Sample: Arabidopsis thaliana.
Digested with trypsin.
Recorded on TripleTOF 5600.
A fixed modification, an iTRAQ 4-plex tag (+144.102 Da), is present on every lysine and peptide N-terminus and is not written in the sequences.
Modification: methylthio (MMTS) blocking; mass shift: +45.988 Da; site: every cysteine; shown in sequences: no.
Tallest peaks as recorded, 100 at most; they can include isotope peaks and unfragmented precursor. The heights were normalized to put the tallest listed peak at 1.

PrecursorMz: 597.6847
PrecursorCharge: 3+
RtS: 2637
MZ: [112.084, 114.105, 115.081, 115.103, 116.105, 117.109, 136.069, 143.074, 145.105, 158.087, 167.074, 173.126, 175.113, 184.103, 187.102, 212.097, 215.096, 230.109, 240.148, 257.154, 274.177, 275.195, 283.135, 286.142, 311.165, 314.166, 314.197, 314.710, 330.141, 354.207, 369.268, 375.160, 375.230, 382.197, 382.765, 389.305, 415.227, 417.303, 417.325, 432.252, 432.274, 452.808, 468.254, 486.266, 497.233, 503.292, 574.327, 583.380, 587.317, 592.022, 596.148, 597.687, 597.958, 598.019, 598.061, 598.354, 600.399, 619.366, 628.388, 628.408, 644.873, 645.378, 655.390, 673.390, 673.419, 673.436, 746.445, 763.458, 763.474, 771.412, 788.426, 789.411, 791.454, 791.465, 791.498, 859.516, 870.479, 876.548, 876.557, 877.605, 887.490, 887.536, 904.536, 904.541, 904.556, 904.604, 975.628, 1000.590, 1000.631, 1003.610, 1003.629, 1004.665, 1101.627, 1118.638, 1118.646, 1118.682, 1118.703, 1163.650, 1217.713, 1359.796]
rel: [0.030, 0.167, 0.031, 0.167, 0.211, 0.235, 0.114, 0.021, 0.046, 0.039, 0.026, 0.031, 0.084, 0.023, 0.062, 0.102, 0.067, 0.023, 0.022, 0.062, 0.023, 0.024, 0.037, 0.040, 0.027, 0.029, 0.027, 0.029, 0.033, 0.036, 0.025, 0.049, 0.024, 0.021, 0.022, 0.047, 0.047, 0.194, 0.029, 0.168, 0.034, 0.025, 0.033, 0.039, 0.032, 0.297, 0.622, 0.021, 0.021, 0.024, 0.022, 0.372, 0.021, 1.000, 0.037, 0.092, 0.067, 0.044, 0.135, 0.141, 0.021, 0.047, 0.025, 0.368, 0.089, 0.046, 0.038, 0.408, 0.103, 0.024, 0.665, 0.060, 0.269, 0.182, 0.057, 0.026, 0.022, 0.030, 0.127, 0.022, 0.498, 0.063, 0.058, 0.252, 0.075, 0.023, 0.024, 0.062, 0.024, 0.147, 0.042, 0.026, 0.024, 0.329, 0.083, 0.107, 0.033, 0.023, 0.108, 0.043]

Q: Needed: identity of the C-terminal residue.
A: It is arginine (R).

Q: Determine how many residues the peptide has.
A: Length: 14 residues.

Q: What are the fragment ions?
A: 375.230 [y3], 432.252 [y4], 503.292 [y5], 574.327 [y6], 673.390 [y7], 788.426 [y8], 887.490 [y9], 1000.590 [y10], 1163.650 [y11], 417.303 [b1], 628.408 [b3], 314.710 [b3^2+], 791.465 [b4], 904.556 [b5], 1003.610 [b6], 1118.646 [b7], 1217.713 [b8], 644.873 [b9^2+], 1359.796 [b10], 415.227 [y4-NH3], 486.266 [y5-NH3], 655.390 [y7-H2O], 771.412 [y8-NH3], 870.479 [y9-NH3], 887.536 [b5-NH3], 1101.627 [b7-NH3], 389.305 [a1], 600.399 [a3], 763.474 [a4], 876.557 [a5], 975.628 [a6], 597.687 [p^3+], 286.142 [internal DVA], 587.317 [internal PNYLV], 114.105 [reporter], 115.103 [reporter], 116.105 [reporter], 117.109 [reporter]

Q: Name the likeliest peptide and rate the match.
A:
1. KPNYLVDVAAGTVR | 0.99

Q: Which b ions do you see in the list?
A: b1, b3, b4, b5, b6, b7, b8, b9 and b10.

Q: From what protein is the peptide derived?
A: Putative receptor-like protein kinase (At2g37050, Q9ZQC2), residues 273 to 286; number of other genes with the same peptide: 4.

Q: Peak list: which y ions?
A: y3, y4, y5, y6, y7, y8, y9, y10 and y11.

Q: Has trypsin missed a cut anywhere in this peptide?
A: No site was missed.